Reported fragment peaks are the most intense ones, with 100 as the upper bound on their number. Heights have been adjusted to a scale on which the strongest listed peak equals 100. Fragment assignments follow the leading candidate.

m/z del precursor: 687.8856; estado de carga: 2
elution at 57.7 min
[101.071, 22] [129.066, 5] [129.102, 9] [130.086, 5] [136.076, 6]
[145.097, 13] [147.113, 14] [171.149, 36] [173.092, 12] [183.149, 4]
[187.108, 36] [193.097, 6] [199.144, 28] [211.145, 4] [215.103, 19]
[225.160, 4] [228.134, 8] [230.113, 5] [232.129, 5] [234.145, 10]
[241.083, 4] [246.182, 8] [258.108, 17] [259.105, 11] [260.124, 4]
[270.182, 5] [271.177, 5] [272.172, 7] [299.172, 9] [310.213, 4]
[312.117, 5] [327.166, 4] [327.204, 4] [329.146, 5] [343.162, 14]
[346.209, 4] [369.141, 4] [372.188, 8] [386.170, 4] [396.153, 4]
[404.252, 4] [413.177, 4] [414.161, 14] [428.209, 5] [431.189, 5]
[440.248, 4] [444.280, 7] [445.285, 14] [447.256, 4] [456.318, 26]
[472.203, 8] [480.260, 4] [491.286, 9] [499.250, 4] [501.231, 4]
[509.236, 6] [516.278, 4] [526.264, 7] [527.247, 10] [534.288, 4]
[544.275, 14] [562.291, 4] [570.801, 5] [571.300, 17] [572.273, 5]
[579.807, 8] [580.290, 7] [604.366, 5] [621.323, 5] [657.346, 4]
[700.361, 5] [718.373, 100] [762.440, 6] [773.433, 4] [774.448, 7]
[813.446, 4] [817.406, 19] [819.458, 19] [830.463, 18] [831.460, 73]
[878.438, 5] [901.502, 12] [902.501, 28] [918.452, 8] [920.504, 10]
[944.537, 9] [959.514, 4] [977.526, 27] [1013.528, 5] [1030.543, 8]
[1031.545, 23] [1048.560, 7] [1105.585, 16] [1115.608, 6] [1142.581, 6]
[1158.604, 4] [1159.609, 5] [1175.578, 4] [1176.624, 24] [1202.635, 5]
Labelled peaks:
* 147.113 = y1
* 234.145 = y2
* 404.252 = y4
* 491.286 = y5
* 604.366 = y6
* 762.440 = y8
* 819.458 = y9
* 920.504 = y10
* 977.526 = y11
* 1048.560 = y12
* 1105.585 = y13
* 1176.624 = y14
* 199.144 = b2
* 270.182 = b3
* 327.204 = b4
* 129.102 = y1-H2O
* 130.086 = y1-NH3
* 902.501 = y10-H2O
* 959.514 = y11-H2O
* 480.260 = y11-H2O^2+
* 1031.545 = y12-NH3
* 516.278 = y12-NH3^2+
* 1158.604 = y14-H2O
* 579.807 = y14-H2O^2+
* 171.149 = a2
* 228.134 = int(VAG)
* 230.113 = int(AGT)
* 299.172 = int(VAGA)
* 1159.609 = y14-H2O M+1
Proposed peptide: VVAGAGTGGTISGISK, 0.99
Modified residues: none
Elemental formula: C58H103N17O21
Mass error: +3.8 ppm
Intensity explained: 32%
Order taken from the database: G9-T10, G13-I14

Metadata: The digestion used trypsin. Fragmentation technique: HCD.